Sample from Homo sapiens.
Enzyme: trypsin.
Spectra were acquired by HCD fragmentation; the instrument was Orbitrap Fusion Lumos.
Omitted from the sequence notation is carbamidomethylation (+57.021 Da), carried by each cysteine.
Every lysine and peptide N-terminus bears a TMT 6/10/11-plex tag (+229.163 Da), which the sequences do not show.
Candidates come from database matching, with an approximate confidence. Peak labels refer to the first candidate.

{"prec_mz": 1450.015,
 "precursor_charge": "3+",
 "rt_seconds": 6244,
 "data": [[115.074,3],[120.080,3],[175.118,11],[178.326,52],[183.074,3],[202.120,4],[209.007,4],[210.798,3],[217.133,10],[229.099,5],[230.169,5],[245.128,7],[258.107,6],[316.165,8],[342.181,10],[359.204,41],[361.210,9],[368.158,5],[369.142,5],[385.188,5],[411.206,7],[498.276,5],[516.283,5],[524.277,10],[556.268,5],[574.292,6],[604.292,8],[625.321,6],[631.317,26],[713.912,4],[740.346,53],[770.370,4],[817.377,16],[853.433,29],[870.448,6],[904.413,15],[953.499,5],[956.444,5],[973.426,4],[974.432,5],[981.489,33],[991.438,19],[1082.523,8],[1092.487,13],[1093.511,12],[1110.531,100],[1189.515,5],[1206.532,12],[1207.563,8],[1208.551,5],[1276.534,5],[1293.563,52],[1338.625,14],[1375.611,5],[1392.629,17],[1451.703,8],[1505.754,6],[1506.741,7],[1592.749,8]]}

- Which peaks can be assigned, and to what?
  b7	1110.53
b4	740.35
y13	1293.56
y3	359.20
b6	981.49
b5	853.43
y6	631.32
y10	991.44
y14	1392.63
y8	817.38
y9	904.41
b9	1338.63
y11	1092.49
y12	1206.53
b7-NH3	1093.51
y1	175.12
int. PF-CO	217.13
b2	524.28
int. PML	342.18
b1	361.21
y6(2+)	316.17
y16	1592.75
b10	1451.70
int. PF	245.13
int. QE	258.11
b3	625.32
y5	574.29
y12-NH3	1189.52
y13-NH3	1276.53
y14-NH3	1375.61
a6	953.50
y10-H2O 13C	974.43
int. PFASL	516.28
tag ion	230.17
int. PM	229.10
y10-H2O	973.43
immonium F	120.08

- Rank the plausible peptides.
  MYTDIQEPMLSAAQEQFGGNPFASLVSNTSSGEGSQPSR
Probability correct: 99%

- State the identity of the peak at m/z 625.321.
  The peak at m/z 625.321 is assigned to b3, which represents the first 3 residues (MYT), charge 1+.

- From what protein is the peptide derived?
  Ubiquilin-1 (UBQLN1, Q9UMX0), residues 275 to 313.

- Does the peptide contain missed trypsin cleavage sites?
  It has none.